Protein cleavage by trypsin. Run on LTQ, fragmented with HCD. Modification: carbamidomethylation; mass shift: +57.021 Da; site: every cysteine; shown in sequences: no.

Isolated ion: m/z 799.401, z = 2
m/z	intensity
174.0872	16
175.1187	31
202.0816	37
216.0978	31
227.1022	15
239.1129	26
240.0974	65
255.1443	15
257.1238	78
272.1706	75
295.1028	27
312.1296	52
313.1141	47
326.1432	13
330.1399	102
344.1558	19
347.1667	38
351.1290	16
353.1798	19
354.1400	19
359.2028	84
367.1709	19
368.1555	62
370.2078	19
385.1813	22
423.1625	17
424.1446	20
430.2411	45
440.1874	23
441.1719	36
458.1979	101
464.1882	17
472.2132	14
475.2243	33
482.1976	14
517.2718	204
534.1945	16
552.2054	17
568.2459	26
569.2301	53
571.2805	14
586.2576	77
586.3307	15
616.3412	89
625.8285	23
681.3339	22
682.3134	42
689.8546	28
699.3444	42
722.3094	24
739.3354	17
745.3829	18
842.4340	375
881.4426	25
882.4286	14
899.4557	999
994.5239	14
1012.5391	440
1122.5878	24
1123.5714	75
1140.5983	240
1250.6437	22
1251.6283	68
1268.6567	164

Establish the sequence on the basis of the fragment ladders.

The precursor ion (m/z 799.401, charge 2+) has a neutral mass of 1596.787 Da.

Reading the y ions from the C-terminus, with water plus a proton (19.018) as the start:
y1 175.1187: +156.1009 = R
y2 272.1706: +97.0519 = P
y3 359.2028: +87.0322 = S
y4 430.2411: +71.0383 = A
y5 517.2718: +87.0307 = S
y6 616.3412: +99.0694 = V
y7 745.3829: +129.0417 = E
y8 842.4340: +97.0511 = P
y9 899.4557: +57.0217 = G
y10 1012.5391: +113.0834 = L/I
y11 1140.5983: +128.0592 = Q
y12 1268.6567: +128.0584 = Q
Step from the last y ion to MH+: 329.14 = residues not identified by this step

b ladder as read from the N-terminus, with a proton (1.007) as the base:
b2 202.0816: +201.0743 = possibly N + S
b3 330.1399: +128.0583 = Q
b4 458.1979: +128.0580 = Q
b5 586.2576: +128.0597 = Q
b6 699.3444: +113.0868 = L/I

So far the sequence reads [201.0743]QQQLGPEVSASPR, with masses in place of the unread parts. Read L as L or I.

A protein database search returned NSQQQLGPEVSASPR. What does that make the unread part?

The gap of 201.0743 is NS, calculated 201.075.
The whole peptide comes to 1596.786 Da, against 1596.787 measured.

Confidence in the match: very strong, 99%
Peak labels: a2 = 174.0872; y1 = 175.1187; b2 = 202.0816; SQ internal = 216.0978; PE internal = 227.1022; y2-NH3 = 255.1443; QQ internal = 257.1238; y2 = 272.1706; b3-H2O = 312.1296; b3-NH3 = 313.1141; SQQ-H2O internal = 326.1432; b3 = 330.1399; SQQ internal = 344.1558; y3 = 359.2028; QQL internal = 370.2078; QQQ internal = 385.1813; y4 = 430.2411; b4-H2O = 440.1874; b4-NH3 = 441.1719; b4 = 458.1979; SQQQ internal = 472.2132; y5 = 517.2718; b5-H2O = 568.2459; b5-NH3 = 569.2301; b5 = 586.2576; y6 = 616.3412; y12-H2O(2+) = 625.8285; b6-H2O = 681.3339; b6-NH3 = 682.3134; y13-H2O(2+) = 689.8546; b6 = 699.3444; b7-NH3 = 739.3354; y7 = 745.3829; y8 = 842.4340; y9-H2O = 881.4426; y9-NH3 = 882.4286; y9 = 899.4557; y10-H2O = 994.5239; y10 = 1012.5391; y11-H2O = 1122.5878; y11-NH3 = 1123.5714; y11 = 1140.5983; y12-H2O = 1250.6437; y12-NH3 = 1251.6283; y12 = 1268.6567